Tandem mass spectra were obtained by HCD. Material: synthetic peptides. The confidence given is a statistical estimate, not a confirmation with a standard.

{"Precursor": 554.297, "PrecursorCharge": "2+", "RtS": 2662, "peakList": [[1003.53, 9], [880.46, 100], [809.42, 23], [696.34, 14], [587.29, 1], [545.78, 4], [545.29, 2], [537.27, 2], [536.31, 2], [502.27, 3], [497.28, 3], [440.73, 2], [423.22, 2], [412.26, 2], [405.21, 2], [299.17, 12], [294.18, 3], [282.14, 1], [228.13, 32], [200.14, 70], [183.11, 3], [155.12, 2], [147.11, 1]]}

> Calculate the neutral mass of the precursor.
1106.579 Da [(m/z − 1.00728) × 2].

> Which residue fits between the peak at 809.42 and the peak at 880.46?
The interval measures 71.04 and matches alanine (A), residue mass 71.04.

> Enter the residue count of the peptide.
Residue count: 9.

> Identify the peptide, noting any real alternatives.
{"NIAIC[+57.0215]IEFK": 0.99}

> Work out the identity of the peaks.
880.46: y7 | 200.14: a2 | 228.13: b2 | 809.42: y6 | 696.34: y5 | 299.17: b3 | 545.78: precursor-17(2+) | 294.18: y2 | 497.28: y8(2+) | 536.31: y4 | 412.26: b4 | 440.73: y7(2+) | 405.21: y6(2+) | 545.29: precursor-18(2+) | 423.22: y3 | 147.11: y1 | 282.14: b3-17